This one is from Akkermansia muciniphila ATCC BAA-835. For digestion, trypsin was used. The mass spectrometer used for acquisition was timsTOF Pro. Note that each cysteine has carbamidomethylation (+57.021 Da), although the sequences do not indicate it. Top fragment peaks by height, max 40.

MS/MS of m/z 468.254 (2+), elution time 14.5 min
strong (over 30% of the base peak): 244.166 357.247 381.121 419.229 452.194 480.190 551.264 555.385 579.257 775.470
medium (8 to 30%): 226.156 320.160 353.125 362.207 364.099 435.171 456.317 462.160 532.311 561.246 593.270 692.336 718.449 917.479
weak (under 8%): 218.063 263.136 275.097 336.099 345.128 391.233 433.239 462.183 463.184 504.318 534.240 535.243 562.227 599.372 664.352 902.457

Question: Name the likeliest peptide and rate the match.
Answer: CGYVVIPK
Est. probability: 0.99

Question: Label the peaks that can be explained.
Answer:
* 480.190 = b(4)
* 381.121 = b(3)
* 244.166 = y(2)
* 579.257 = b(5)
* 555.385 = y(5)
* 419.229 = int(GYVV)
* 452.194 = a(4)
* 775.470 = y(7)
* 551.264 = a(5)
* 357.247 = y(3)
* 353.125 = a(3)
* 692.336 = b(6)
* 718.449 = y(6)
* 362.207 = int(YVV)
* 456.317 = y(4)
* 320.160 = int(GYV)
* 561.246 = b(5)-18
* 226.156 = y(2)-18
* 462.183 = b(4)-18
* 263.136 = int(YV)

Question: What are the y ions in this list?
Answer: y2, y3, y4, y5, y6 and y7.

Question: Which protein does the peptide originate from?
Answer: LL-diaminopimelate aminotransferase (Amuc_1185, B2URC5), residues 378 to 385.

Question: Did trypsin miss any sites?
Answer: There are none.

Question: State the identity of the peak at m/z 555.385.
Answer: m/z 555.385 is y(5): the last 5 residues (VVIPK), charge 1+.